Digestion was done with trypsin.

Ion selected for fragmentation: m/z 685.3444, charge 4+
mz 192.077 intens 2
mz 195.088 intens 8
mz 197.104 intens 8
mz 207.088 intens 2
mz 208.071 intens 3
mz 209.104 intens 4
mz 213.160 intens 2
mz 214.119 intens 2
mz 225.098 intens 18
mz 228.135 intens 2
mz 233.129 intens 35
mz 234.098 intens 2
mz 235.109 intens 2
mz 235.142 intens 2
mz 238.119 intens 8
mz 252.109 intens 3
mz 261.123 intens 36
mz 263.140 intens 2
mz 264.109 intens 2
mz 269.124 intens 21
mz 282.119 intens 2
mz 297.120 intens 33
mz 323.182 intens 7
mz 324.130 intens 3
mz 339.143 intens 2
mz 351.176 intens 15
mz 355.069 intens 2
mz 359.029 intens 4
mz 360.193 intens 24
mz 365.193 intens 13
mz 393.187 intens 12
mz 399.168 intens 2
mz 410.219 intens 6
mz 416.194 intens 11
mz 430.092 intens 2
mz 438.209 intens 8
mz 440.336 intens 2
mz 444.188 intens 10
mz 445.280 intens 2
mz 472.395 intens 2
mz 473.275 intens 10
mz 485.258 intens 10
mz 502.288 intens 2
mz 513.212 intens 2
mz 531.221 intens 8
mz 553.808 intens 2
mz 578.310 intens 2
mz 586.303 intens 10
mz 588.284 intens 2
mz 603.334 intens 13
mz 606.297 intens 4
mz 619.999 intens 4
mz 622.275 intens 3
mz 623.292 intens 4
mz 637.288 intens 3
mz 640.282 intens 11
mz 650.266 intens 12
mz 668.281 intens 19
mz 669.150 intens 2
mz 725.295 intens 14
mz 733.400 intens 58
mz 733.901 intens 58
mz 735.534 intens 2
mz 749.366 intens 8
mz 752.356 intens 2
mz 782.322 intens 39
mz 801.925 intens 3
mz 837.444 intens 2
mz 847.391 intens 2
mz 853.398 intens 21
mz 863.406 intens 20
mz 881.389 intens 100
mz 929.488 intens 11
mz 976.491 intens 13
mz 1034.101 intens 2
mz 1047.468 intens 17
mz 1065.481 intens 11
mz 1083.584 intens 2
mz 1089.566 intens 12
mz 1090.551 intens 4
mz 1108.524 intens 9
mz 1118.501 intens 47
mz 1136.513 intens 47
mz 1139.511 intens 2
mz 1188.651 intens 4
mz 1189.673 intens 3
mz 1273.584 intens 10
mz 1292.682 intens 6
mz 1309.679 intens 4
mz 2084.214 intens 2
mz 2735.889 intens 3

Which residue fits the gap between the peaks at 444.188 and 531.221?
The step is 87.033; serine (S) has residue mass 87.032 and matches it.

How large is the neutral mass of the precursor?
The neutral mass is 2737.348 Da, from (m/z − 1.00728) × 4.

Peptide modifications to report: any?
Yes, list cyclisation to pyroglutamate on the N-terminus.

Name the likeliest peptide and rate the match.
[Gln->pyro-Glu]-QGGAFSHGGVPSAHPYVLLNYTGNRR (confident, 99%)

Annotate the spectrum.
ion	m/z
int(HG)	195.088
int(SH-CO)	197.104
int(SH-H2O)	207.088
b3-H2O	208.071
int(AH)	209.104
int(VL)	213.160
int(GGV)	214.119
int(SH)	225.098
int(LN)	228.135
int(PY-CO)	233.129
int(FS)	235.109
int(YV-CO)	235.142
int(HGG)	252.109
int(PY)	261.123
int(YV)	263.140
int(SHG-H2O)	264.109
a4	269.124
int(SHG)	282.119
b4	297.120
int(SHGG)	339.143
int(HGGV)	351.176
int(PYV)	360.193
int(PSAH)	393.187
a5	416.194
b5	444.188
int(PYVL)	473.275
y4-NH3	485.258
y4	502.288
b6-H2O	513.212
b6	531.221
y9 2+	553.808
y5-NH3	586.303
y5	603.334
y16 3+	619.999
b14 2+	637.288
a7	640.282
b7-H2O	650.266
b7	668.281
b8	725.295
y12 2+	733.400
y12 2+ iso1	733.901
y6-NH3	749.366
b9	782.322
y13 2+	801.925
y14 2+	837.444
a10	853.398
y7-NH3	863.406
b10	881.389
y16 2+	929.488
y8-NH3	976.491
b12-H2O	1047.468
b12	1065.481
a13	1108.524
b13-H2O	1118.501
b13	1136.513
y10-NH3	1188.651
b14	1273.584

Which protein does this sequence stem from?
Oligoendopeptidase F, plasmid (pepF1, A0AAD1DBB7, Helicobacter pylori), residues 336 to 361 (other genes whose proteins hold it: 19).

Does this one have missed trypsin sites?
Yes; the enzyme missed 1, after R25.

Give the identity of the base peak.
The peak at m/z 881.389 is b10: the first 10 residues (QGGAFSHGGV), charge 1+.